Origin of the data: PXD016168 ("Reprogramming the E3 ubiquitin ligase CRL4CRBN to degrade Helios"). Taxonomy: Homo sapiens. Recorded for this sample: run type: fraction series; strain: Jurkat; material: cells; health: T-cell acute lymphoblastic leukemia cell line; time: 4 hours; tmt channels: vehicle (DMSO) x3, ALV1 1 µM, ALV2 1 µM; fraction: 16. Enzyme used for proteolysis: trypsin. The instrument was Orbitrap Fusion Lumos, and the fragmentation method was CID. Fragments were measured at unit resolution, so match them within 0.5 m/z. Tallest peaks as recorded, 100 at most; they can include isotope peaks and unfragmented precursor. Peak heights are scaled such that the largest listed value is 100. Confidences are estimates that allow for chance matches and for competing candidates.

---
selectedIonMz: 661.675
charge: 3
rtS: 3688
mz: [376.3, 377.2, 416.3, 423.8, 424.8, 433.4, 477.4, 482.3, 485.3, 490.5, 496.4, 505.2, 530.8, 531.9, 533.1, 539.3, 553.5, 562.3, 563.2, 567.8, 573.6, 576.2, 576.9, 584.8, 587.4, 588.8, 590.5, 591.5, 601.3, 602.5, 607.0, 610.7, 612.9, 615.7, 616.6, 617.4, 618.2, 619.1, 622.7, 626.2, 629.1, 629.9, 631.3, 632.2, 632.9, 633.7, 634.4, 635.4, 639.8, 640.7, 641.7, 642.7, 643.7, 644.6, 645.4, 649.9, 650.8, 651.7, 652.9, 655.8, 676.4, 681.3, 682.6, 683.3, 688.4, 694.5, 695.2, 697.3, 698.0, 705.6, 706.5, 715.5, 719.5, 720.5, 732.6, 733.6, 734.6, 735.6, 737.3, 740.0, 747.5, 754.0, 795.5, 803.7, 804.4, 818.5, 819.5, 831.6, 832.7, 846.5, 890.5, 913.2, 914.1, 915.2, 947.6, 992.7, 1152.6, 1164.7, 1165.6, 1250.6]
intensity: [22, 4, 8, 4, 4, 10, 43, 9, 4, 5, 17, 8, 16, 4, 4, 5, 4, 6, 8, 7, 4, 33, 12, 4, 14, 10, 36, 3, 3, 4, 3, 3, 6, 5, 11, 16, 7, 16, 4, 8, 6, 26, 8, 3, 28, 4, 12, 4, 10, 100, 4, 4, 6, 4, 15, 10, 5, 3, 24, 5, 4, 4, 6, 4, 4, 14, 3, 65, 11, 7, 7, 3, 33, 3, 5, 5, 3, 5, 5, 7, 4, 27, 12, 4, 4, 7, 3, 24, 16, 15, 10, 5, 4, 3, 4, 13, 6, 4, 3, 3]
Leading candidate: (tmt)-AETYHC(cam)C(cam)LEITK(tmt)
ID confidence: confident
Modified residues: a TMT 6/10/11-plex tag on the N-terminus, carbamidomethylation on C6, carbamidomethylation on C7 and a TMT 6/10/11-plex tag on K12
Elemental formula: C80[13C]8H141N19[15N]2O26S2
Share of listed intensity explained: 39%
Cleavages seen: 8 of 11
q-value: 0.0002
From protein: Rotatin (RTTN, Q86VV8)
Location: 632-643
Neutral mass: 1982.003 Da
Ion assignments:
y1 376.3
y1 M+1 377.2
b5^2 416.3
y2 477.4
b6^2 496.4
b7^2 576.2
y3 590.5
y3 M+1 591.5
b8^2 632.9
y8^2 645.4
b4-H2O 676.4
b4 694.5
b9^2 697.3
y4 719.5
y4 M+1 720.5
b10^2 754.0
b11-H2O^2 795.5
b5 831.6
y6 992.7
y7 1152.6